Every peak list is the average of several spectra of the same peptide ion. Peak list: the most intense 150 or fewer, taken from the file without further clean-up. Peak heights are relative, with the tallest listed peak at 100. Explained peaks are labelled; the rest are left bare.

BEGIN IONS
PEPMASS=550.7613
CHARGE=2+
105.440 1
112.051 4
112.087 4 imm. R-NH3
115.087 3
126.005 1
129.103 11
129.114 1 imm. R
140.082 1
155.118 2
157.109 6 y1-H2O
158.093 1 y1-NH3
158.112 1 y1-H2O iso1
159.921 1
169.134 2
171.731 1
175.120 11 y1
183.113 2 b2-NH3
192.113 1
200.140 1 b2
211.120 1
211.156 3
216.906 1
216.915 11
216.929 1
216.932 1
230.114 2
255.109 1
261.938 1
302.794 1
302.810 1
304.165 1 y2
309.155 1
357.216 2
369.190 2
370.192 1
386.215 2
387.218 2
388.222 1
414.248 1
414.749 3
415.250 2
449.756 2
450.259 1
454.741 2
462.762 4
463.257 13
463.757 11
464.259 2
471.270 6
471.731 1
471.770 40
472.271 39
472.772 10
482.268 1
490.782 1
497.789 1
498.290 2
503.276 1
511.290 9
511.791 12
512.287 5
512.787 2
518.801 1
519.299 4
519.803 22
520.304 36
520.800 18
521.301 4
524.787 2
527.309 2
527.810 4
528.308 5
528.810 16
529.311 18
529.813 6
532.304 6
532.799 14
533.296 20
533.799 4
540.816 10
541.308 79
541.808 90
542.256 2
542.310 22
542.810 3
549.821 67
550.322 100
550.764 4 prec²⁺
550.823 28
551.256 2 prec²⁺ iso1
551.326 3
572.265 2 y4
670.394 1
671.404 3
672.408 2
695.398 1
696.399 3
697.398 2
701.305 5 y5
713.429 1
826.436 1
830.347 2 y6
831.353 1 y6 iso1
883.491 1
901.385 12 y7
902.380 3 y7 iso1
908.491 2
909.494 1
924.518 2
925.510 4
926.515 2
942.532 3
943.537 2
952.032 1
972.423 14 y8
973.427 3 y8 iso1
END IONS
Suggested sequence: KAAEEMHER (fairly confident)
Chemical formula: C44H73N15O16S
Share of listed intensity explained: 8%
Order not fixed by the main ion series: M6-H7

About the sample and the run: Sample from Escherichia coli. MS/MS fragmentation: HCD.